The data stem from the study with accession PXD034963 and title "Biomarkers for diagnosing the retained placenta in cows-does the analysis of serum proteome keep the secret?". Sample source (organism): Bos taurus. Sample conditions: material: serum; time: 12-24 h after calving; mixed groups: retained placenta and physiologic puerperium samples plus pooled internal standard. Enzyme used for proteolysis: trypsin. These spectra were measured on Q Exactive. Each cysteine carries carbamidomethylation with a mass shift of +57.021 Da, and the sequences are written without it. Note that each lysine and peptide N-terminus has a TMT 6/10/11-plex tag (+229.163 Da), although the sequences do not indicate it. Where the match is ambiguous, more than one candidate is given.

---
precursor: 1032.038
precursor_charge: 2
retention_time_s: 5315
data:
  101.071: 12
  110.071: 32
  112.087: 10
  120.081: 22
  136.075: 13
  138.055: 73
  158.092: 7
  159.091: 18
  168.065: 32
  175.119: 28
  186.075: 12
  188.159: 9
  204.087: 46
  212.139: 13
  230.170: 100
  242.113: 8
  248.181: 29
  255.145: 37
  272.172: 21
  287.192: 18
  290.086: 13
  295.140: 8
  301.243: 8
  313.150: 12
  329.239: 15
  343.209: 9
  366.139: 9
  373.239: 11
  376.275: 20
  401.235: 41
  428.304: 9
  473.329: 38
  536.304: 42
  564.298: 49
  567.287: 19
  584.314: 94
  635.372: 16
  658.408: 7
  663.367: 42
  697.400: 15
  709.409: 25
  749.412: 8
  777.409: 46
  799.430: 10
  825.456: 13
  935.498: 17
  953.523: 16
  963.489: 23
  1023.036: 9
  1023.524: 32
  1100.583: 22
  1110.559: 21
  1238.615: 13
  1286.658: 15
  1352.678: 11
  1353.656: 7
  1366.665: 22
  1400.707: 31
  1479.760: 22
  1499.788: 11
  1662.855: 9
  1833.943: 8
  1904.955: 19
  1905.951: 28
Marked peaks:
mz,ion
175.119,y1
272.172,y2
343.209,y3
584.314,y6
697.400,y7
825.456,y8
953.523,y9
1100.583,y10
1286.658,y11
1400.707,y12
1499.788,y13
287.192,b1
401.235,b2
564.298,b3
663.367,b4
777.409,b5
963.489,b6
1110.559,b7
1238.615,b8
1366.665,b9
1479.760,b10
158.092,y1-NH3
255.145,y2-NH3
567.287,y6-NH3
935.498,y9-H2O
373.239,a2
536.304,a3
635.372,a4
749.412,a5
1023.036,precursor-H2O 2+
1023.524,precursor-NH3 2+
242.113,internal-PGS
313.150,internal-PGSA
101.071,imm. Q
112.087,imm. R-NH3
120.081,imm. F
136.075,imm. Y
159.091,imm. W
230.170,intact tag
First choice: GNYVNWFQQIPGSAPR, probability 0.99
Molecular formula: C92[13C]4H140N25[15N]O25
Backbone bonds with an ion: 13 of 15
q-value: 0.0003